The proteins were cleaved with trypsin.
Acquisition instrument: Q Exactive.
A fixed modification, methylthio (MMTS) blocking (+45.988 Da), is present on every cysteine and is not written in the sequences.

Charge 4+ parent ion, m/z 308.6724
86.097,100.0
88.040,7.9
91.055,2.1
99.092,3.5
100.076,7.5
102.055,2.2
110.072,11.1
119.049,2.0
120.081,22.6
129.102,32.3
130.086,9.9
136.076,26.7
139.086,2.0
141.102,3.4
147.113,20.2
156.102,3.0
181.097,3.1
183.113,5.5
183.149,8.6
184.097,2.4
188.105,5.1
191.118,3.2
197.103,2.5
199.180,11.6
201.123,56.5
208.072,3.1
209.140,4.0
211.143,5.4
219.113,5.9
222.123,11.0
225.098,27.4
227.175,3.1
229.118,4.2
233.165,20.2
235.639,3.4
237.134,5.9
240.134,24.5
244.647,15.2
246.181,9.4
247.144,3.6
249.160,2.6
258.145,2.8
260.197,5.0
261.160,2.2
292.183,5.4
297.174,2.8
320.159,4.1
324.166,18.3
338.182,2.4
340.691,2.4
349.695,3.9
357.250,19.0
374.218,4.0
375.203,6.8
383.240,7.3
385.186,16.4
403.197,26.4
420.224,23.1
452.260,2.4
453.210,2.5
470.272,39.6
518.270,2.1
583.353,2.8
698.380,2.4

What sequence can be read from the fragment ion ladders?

Precursor (4+) at m/z 308.6724: neutral mass 1230.660 Da.

y ladder as read from the C-terminus, with water plus a proton (19.018) as the base:
y1 147.113: +128.095 = K
y2 246.181: +99.068 = V
y3 383.240: +137.059 = H
y4 470.272: +87.032 = S
y5 583.353: +113.081 = L/I
y6 698.380: +115.027 = D
Intact peptide (MH+) less the final y ion: 533.29 = a gap that this step does not resolve

Result: [gap 533.29]DLSHVK, incomplete where a mass is shown. L stands for leucine or isoleucine, which have the same mass.

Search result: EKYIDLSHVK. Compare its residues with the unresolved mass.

EKYI accounts for the 533.29 gap (calc. 533.285).
Total: 1230.661 Da calculated, 1230.660 Da from the precursor.

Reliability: confident, 99%
Ions assigned: 86.097 immonium L/I, 88.040 immonium D, 102.055 a1, 110.072 immonium H, 129.102 y1-H2O, 130.086 y1-NH3, 136.076 immonium Y, 147.113 y1, 183.113 LS-H2O internal, 197.103 SH-CO internal, 201.123 LS internal, 209.140 HV-CO internal, 225.098 SH internal, 229.118 ID internal, 235.639 y4++, 237.134 HV internal, 240.134 b2-H2O, 246.181 y2, 258.145 b2, 292.183 y5++, 324.166 SHV internal, 338.182 LSH internal, 340.691 y6-H2O++, 349.695 y6++, 383.240 y3, 403.197 b3-H2O, 452.260 y4-H2O, 453.210 DLSH internal, 470.272 y4, 583.353 y5, 698.380 y6